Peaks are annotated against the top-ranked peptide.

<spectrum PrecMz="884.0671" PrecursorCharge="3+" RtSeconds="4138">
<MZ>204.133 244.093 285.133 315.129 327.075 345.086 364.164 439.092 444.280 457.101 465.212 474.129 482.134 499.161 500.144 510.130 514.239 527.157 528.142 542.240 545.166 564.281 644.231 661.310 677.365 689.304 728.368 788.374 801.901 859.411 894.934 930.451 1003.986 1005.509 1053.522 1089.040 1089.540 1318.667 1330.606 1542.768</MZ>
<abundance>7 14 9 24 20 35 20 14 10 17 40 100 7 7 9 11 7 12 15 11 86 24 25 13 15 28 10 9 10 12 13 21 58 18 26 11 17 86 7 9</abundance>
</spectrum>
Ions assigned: {"y2+": 204.13, "int. NE": 244.09, "int. FH": 285.13, "int. NEA": 315.13, "b3-H2O+": 327.08, "b3+": 345.09, "y3+": 364.16, "b4-NH3+": 457.10, "y4+": 465.21, "b4+": 474.13, "b5-H2O+": 527.16, "b5-NH3+": 528.14, "b5+": 545.17, "y5+": 564.28, "b6+": 644.23, "y6+": 677.37, "y13++": 728.37, "y14++": 801.90, "y15++": 859.41, "y16++": 894.93, "y17++": 930.45, "y18++": 1003.99, "y19++": 1053.52, "y20++": 1089.04, "y20++ iso1": 1089.54, "y12+": 1318.67}
Likeliest peptide: C(+39.99)SNEAVFAADFHPTDTNIIVTC(+57.02)GK, favoured, 70%

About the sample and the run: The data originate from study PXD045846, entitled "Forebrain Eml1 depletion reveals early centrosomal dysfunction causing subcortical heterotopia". Sample source (organism): Mus musculus. The sample: strain: Neuro2A; material: cells; genotype: BioID-EML1 wild type; treatment: biotin; dose: 0.05 mM; extract: streptavidin pull-down of biotinylated proteins. Digestion: trypsin. Fragmentation: HCD; instrument: Q Exactive.